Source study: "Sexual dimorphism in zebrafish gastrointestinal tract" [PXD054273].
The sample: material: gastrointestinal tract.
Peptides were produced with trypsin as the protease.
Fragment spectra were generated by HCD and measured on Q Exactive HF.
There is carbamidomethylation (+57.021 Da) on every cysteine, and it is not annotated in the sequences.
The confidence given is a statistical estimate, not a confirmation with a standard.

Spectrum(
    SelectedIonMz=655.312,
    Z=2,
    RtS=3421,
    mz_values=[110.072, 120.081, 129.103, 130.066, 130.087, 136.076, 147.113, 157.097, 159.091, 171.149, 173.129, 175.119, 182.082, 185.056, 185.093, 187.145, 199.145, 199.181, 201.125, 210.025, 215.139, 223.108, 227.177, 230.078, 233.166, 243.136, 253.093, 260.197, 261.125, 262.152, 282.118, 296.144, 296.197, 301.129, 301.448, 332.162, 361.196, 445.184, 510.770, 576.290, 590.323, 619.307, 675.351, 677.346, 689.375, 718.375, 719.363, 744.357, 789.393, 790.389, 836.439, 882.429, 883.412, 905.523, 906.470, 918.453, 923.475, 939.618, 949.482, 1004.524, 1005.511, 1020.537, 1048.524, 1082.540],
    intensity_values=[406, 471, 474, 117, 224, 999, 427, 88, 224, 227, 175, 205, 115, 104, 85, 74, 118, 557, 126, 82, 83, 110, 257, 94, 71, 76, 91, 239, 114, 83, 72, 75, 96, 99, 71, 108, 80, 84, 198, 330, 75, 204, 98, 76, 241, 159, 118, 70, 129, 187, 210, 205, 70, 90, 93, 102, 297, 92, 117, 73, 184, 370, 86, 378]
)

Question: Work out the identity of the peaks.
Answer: {"y1": 175.119, "y2": 262.152, "y4": 576.290, "y5": 689.375, "y6": 836.439, "y7": 923.475, "y8": 1020.537, "y8++": 510.770, "b2-H2O": 185.056, "PSF internal": 332.162, "Imm-F": 120.081, "Imm-W": 159.091}

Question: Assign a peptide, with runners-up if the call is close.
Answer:
  DSSPSFIWQSR - 99%

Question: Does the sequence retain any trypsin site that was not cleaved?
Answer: Missed sites: 0.

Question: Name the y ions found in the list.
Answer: y1, y2, y4, y5, y6, y7 and y8.